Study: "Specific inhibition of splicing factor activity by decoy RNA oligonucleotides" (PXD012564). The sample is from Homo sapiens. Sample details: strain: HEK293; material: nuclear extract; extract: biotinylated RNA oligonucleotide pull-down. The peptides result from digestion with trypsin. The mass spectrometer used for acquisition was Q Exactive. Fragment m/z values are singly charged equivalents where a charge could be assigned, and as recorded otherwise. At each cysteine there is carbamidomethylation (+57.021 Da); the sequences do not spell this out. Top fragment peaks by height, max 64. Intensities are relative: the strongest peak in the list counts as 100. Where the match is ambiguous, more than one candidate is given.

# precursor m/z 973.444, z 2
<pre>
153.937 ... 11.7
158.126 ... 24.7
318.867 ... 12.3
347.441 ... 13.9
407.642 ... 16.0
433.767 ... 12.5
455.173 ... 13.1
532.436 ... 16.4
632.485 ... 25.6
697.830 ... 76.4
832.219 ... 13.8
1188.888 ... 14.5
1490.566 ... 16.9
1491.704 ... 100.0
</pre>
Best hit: FFCPPPCVYLMGSGWK - uncertain, 60%
Ion assignments: 455.173 b3, 697.830 y12^2, 1491.704 y13